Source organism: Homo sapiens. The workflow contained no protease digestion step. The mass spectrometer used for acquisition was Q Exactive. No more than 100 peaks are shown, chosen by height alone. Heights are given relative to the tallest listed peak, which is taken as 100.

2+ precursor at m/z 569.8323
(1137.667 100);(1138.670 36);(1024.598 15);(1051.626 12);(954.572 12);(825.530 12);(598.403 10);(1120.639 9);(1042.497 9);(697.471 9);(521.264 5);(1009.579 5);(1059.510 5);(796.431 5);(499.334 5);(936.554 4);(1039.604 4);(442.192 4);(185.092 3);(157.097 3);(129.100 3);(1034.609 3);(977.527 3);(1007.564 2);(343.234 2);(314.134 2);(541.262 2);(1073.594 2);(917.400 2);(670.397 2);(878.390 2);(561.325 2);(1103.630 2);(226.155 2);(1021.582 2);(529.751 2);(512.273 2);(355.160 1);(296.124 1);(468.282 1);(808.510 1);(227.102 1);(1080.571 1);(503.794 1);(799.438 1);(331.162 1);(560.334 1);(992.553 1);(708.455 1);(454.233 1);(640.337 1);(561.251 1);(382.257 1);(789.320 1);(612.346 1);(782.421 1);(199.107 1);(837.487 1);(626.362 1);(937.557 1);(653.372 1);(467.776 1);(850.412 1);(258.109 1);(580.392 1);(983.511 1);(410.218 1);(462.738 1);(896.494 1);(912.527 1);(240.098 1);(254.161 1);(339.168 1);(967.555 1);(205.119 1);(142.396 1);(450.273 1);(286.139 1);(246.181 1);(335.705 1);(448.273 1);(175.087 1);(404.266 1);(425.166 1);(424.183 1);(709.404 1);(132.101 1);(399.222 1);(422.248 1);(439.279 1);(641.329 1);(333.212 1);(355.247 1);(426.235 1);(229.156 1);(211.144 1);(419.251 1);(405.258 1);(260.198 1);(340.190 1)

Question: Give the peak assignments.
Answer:
- y2 +KV, 246.181
- y3 +P, 343.234
- y4 +R, 499.334
- y5 +V, 598.403
- y6 +V, 697.471
- y7 +Q, 825.530
- y8 +E, 954.572
- y9 +P, 1051.626
- b2 +SP, 185.092
- b3 +E, 314.134
- b4 +Q, 442.192
- b5 +V, 541.262
- b7 +VR, 796.431
- b9 +PK, 1021.582
- y2-NH3, 229.156
- y7-NH3, 808.510
- y8-H2O, 936.554
- b3-H2O, 296.124
- b4-H2O, 424.183
- b4-NH3, 425.166
- a2, 157.097
- a3, 286.139
- precursor-NH3++, 561.325
- internal PEQ, 355.160
- internal VVR, 355.247
- internal RPK, 382.257
- internal PEQVVR, 709.404
- y8-H2O iso1, 937.557

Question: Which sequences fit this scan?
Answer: SPEQVVRPKV 99%

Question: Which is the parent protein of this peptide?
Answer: E3 ubiquitin-protein ligase Praja-2 (PJA2, O43164), residues 309 to 318.

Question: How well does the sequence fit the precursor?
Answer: Calc. m/z 569.8326, error -0.5 ppm.

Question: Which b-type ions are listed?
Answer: b2, b3, b4, b5, b7 and b9.